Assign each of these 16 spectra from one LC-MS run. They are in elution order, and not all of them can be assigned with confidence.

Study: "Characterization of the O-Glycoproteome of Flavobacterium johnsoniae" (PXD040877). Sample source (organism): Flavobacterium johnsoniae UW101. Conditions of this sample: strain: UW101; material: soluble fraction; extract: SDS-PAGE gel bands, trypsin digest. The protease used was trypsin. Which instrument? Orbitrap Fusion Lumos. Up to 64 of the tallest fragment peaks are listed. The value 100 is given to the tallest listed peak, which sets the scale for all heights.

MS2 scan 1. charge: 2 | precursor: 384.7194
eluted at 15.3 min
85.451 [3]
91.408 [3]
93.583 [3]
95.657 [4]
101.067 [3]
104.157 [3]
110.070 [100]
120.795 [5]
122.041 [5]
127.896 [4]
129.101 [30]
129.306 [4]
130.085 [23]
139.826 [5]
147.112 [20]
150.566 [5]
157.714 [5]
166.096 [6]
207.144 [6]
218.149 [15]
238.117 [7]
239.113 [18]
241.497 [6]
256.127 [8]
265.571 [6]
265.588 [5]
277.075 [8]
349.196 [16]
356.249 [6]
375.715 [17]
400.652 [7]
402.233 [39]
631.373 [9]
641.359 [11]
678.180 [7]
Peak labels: {"y(1) +K": 147.112, "y(2) +A": 218.149, "y(4) +PS": 402.233, "y(6) +TK": 631.373, "b(2) +HT": 239.113, "y(1)-H2O": 129.101, "y(1)-NH3": 130.085, "b(3)-H2O": 349.196, "prec-H2O++": 375.715, "int(PSA-H2O)": 238.117, "int(PSA)": 256.127, "H immonium": 110.070}
Candidate peptides:
- HTKPSAK (very likely)

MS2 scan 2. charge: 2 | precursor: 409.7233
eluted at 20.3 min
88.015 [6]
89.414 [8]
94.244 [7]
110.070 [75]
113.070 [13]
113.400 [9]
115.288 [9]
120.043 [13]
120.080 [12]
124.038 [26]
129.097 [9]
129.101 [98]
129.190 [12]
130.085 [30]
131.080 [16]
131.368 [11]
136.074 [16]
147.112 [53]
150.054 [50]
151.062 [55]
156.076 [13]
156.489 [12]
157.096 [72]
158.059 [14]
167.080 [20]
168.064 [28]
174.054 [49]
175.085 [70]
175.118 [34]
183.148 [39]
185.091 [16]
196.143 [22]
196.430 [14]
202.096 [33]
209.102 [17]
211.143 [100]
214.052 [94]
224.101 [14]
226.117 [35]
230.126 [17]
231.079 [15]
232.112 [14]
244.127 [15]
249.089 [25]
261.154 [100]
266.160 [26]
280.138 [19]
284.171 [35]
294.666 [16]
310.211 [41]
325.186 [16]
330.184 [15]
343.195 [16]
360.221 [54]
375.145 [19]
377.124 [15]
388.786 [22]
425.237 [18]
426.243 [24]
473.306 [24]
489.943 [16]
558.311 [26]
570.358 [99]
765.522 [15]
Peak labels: {"y(1) +K": 147.112, "y(2) +N": 261.154, "y(3) +V": 360.221, "y(4) +L": 473.306, "y(5) +P": 570.358, "b(2) +TM(ox)": 249.089, "y(1)-H2O": 129.101, "y(1)-NH3": 130.085, "y(2)-NH3": 244.127, "y(3)-NH3": 343.195, "b(2)-CH4SO": 185.091, "b(2)-H2O": 231.079, "int(PLV)": 310.211}
Candidate peptides:
- TM(ox)PLVNK (very likely)

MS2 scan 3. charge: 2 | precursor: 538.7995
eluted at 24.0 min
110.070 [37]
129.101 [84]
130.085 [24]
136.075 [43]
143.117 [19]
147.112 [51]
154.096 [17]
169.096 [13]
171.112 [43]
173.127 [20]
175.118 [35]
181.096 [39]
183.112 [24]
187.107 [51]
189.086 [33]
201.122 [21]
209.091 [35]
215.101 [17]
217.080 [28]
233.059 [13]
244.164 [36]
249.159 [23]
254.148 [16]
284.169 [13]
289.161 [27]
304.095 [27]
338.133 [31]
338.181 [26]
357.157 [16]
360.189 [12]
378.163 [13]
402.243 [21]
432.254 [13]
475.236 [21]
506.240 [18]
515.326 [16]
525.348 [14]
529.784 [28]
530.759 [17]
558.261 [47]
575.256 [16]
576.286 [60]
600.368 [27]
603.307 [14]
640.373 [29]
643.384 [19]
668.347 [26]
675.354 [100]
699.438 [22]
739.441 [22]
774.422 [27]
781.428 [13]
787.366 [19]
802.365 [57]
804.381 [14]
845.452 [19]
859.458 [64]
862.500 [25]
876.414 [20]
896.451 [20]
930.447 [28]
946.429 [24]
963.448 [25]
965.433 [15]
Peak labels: {"y(1) +K": 147.112, "y(2) +P": 244.164, "y(5) +VKE": 600.368, "y(6) +V": 699.438, "y(7) +Y": 862.500, "b(2) +DV": 215.101, "b(3) +Y": 378.163, "y(1)-H2O": 129.101, "y(1)-NH3": 130.085, "a(2)": 187.107, "Y immonium": 136.075}
Candidate peptides:
- DVYVVKEPK (likely)

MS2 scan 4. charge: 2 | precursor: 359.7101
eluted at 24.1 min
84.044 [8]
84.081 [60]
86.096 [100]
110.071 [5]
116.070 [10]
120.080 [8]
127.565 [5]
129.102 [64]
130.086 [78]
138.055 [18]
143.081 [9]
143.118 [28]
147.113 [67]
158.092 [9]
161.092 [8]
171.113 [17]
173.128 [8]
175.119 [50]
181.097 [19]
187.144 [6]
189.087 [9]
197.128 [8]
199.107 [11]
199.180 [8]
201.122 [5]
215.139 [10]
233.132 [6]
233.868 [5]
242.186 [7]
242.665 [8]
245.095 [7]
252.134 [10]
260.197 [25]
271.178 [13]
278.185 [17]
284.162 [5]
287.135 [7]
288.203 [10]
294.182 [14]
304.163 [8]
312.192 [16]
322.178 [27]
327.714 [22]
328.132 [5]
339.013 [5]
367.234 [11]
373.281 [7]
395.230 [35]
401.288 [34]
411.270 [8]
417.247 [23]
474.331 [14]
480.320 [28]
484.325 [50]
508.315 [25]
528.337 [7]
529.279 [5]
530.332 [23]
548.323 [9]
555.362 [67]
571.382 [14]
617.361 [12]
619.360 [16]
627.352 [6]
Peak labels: -
Candidate peptides: no peptide assigned

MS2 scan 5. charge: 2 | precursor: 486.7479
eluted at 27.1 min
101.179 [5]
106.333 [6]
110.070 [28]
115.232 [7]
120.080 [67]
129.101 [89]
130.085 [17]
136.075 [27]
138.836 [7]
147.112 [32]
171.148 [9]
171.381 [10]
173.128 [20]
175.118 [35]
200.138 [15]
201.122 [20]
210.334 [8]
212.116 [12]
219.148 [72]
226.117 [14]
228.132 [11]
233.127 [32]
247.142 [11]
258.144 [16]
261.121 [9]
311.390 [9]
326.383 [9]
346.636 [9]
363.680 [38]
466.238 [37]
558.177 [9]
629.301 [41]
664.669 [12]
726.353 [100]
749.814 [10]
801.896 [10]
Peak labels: {"y(1) +R": 175.118, "y(3) +YQ": 466.238, "y(4) +Y": 629.301, "y(5) +P": 726.353, "y(5)++": 363.680, "b(2) +FV": 247.142, "a(2)": 219.148, "int(PY-CO)": 233.127, "int(PY)": 261.121, "F immonium": 120.080, "Y immonium": 136.075}
Candidate peptides:
- FVPYYQR (likely)

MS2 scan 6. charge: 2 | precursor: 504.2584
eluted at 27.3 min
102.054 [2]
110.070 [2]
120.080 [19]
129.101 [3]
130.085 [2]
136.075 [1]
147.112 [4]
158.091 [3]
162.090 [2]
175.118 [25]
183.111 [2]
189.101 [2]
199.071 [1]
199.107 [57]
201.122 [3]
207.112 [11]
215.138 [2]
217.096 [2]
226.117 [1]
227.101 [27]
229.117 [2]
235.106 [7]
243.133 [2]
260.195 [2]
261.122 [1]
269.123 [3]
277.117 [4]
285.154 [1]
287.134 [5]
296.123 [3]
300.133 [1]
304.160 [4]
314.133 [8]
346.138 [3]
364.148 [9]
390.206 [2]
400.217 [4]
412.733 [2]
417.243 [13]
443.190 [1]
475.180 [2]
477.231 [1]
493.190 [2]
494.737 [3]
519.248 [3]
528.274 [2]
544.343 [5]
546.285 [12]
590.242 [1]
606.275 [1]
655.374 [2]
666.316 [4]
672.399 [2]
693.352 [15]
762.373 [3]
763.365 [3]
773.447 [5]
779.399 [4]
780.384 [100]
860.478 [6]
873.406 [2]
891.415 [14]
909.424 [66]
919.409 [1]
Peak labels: {"y(1) +R": 175.118, "y(3) +SQ": 390.206, "y(4) +E": 519.248, "y(5) +F": 666.316, "y(6) +L": 779.399, "b(2) +EV": 229.117, "y(1)-NH3": 158.091, "y(6)-NH3": 762.373, "a(1)": 102.054, "a(2)": 201.122, "F immonium": 120.080}
Candidate peptides:
- EVLFESQR (likely)
Probable second peptide in the scan: FSTQGNLLK (2+, m/z 504.28): y(1) 147.112, b(2) 235.106, y(2) 260.195, y(5) 544.343, y(6) 672.399, y(7) 773.447, y(8) 860.478

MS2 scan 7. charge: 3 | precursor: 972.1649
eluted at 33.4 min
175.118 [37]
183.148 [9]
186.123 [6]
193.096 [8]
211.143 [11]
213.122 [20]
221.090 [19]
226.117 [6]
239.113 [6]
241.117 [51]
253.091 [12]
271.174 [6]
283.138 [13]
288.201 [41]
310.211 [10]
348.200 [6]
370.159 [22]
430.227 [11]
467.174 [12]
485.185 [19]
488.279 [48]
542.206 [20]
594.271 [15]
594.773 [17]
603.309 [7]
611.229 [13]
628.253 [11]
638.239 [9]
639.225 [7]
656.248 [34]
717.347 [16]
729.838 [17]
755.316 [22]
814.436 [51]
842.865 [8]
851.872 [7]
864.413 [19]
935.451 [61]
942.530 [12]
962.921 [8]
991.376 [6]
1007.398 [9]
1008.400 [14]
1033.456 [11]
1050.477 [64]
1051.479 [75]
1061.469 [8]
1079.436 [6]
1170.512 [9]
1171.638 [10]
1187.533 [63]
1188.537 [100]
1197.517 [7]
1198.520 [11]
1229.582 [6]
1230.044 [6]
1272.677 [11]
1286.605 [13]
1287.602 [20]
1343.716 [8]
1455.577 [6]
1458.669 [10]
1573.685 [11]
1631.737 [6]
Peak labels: {"y(1) +R": 175.118, "y(7)": 814.436, "y(8) +K": 942.530, "y(10) +TQ": 1171.638, "y(11) +T": 1272.677, "y(12) +A": 1343.716}
Candidate peptides:
- ETVNGKPLVWFDNAATTQKPQSVIDR (toss-up)

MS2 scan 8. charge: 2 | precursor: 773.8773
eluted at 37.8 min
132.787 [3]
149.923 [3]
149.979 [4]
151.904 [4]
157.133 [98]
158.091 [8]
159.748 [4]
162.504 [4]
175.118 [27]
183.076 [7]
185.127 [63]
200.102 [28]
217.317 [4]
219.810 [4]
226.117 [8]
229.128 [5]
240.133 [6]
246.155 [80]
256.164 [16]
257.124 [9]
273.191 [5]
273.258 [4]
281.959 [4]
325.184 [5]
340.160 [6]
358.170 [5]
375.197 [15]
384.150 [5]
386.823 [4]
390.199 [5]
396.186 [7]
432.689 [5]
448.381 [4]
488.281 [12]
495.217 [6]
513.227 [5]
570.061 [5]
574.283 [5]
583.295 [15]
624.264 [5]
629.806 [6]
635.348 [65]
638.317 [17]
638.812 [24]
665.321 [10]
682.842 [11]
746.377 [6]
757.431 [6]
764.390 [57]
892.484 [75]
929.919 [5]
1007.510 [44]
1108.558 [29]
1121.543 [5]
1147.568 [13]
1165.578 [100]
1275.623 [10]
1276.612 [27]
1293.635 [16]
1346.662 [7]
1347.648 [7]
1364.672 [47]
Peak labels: -
Candidate peptides: no peptide assigned

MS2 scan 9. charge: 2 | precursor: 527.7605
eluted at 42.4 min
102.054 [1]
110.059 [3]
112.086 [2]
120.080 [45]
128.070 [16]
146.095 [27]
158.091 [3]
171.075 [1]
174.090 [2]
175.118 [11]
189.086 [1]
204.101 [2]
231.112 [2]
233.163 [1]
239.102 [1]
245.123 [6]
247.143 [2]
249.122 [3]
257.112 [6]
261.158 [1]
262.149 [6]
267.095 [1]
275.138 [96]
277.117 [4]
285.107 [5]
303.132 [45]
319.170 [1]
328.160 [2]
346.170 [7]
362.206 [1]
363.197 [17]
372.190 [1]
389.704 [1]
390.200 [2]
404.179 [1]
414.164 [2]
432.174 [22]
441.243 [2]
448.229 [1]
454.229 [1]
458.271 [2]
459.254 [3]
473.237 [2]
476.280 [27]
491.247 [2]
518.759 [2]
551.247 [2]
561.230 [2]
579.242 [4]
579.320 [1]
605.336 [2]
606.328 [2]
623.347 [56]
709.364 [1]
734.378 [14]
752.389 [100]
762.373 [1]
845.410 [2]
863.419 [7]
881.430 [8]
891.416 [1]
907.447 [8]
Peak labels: -
Candidate peptides: unidentified

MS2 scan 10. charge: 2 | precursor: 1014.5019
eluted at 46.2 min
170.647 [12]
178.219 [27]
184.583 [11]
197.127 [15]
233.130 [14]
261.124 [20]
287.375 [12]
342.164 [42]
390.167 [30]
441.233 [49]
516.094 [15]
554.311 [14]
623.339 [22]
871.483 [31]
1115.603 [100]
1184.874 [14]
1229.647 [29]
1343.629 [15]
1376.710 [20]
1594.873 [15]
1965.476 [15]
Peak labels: -
Candidate peptides: unassigned

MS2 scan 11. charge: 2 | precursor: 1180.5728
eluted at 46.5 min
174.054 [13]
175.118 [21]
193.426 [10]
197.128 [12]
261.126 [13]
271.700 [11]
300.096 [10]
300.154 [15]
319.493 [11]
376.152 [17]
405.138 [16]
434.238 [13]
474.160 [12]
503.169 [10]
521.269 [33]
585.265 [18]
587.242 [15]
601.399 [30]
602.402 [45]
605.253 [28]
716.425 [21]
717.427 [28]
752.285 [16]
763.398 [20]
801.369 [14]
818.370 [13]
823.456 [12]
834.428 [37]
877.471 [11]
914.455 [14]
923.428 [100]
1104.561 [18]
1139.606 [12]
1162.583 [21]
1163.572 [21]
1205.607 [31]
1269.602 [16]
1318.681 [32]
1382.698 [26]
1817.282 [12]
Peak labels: -
Candidate peptides: no confident match

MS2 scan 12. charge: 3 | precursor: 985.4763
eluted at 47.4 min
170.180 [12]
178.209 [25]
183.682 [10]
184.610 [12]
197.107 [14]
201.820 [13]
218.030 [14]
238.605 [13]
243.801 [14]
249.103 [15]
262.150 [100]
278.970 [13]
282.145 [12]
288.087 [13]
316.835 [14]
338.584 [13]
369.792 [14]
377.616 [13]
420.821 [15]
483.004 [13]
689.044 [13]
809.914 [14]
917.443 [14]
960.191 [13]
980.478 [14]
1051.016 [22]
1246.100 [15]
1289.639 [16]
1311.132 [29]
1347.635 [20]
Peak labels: -
Candidate peptides: no reliable match

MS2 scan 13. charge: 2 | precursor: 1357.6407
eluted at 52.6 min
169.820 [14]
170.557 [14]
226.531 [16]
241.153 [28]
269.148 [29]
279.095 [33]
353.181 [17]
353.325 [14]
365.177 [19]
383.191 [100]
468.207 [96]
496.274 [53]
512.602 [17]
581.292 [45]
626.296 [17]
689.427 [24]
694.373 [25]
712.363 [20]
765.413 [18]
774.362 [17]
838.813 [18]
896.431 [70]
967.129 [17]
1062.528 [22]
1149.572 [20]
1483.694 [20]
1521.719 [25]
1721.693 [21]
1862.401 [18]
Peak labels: -
Candidate peptides: no confident match

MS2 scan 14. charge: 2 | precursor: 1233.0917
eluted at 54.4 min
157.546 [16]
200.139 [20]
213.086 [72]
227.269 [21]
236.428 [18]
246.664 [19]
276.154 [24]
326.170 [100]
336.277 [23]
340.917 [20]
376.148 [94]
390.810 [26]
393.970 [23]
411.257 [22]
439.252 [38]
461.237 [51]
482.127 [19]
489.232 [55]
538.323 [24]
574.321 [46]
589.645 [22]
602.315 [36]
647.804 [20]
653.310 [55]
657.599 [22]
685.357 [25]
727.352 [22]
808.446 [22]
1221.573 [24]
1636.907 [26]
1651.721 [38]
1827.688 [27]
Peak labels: {"y(2) +EK": 276.154, "y(5) +TFE": 653.310, "y(13)": 1651.721, "b(3) +YPD": 376.148, "b(4) +I": 489.232, "b(5) +I": 602.315, "a(4)": 461.237, "a(5)": 574.321, "int(PDI)": 326.170, "int(PDII)": 439.252, "int(PDIIV)": 538.323}
Candidate peptides:
- YPDIIVLSDEVYEYITFEEK (very likely)

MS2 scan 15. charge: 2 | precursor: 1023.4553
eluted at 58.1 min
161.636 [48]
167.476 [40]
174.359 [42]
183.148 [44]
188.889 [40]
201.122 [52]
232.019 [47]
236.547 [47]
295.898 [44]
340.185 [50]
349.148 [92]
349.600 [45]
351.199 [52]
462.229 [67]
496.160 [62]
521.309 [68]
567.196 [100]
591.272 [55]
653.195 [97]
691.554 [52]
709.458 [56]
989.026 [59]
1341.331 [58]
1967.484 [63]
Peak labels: -
Candidate peptides: none found

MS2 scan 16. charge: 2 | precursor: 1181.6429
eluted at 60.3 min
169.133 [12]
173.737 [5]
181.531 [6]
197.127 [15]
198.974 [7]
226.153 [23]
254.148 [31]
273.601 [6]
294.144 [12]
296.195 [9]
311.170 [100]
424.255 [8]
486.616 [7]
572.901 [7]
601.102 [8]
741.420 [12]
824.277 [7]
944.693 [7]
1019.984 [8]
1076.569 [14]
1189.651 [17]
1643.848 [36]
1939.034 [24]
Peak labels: -
Candidate peptides: unidentified